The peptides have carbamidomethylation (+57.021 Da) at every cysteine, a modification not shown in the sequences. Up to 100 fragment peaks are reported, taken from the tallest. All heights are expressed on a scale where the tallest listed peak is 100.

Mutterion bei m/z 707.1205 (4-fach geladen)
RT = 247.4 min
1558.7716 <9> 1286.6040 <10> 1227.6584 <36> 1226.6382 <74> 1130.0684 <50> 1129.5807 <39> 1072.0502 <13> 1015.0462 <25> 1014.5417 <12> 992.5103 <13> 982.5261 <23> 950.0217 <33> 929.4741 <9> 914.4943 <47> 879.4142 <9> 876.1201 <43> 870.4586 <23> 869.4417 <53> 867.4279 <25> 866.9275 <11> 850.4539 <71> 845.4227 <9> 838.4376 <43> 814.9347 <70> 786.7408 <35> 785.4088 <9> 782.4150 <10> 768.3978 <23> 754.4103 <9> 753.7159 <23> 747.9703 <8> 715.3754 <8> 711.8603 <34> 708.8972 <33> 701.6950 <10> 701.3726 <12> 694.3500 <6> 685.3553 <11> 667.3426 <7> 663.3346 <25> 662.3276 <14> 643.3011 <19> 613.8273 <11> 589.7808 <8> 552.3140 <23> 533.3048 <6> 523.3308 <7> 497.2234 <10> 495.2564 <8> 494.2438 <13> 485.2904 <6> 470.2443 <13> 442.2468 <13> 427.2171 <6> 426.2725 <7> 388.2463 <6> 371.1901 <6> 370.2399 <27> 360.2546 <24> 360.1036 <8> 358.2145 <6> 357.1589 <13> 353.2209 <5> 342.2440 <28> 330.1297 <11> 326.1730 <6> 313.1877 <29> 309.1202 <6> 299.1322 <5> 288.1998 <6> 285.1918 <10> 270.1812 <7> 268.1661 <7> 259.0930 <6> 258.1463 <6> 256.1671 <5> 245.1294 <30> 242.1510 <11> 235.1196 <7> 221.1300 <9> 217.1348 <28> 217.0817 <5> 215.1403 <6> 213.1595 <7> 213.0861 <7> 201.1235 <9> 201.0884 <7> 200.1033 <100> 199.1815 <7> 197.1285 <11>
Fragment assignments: 388.2463 -> y3 +GRR; 708.8972 -> y12 2+; 814.9347 -> y14 2+ +PD; 850.4539 -> y15 2+ +A; 914.4943 -> y16 2+ +K; 950.0217 -> y17 2+ +A; 1014.5417 -> y18 2+ +E; 1072.0502 -> y19 2+ +D; 1129.5807 -> y20 2+ +D; 838.4376 -> y23 3+ +GVV; 876.1201 -> y24 3+ +I; 200.1033 -> b2 +AQ; 313.1877 -> b3 +I; 285.1918 -> a3; 256.1671 -> internal GVV; 270.1812 -> internal IGV; 326.1730 -> internal PDL; 330.1297 -> internal VDD; 360.1036 -> internal DDE; 371.1901 -> internal GVVD; 1015.0462 -> y18 2+ isotope
Possible peptides:
#1 AQIGVVDDEAKAPDLMQIMEAVLGRR (prob. 90%)
Modifications: none; Precursor mass error: -1.6 ppm; Matched intensity: 37%; Protein match: Villin-like protein (VILL, O15195); Measured neutral mass: 2824.453 Da; Order not shown by the fragments: A1-Q2, G4-V6, P13-D14, L15-L23, G24-R26

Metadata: Sample from Homo sapiens. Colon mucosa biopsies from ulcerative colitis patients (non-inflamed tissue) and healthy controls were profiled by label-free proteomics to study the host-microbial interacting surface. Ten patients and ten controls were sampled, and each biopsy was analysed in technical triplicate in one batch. Sample details: material: colon mucosa biopsy (sigmoid); clinical group: ulcerative colitis (non-inflamed tissue); method: nanoLC C18, Q Exactive Plus, positive DDA, label-free. Protease: trypsin. Fragmentation mode: HCD.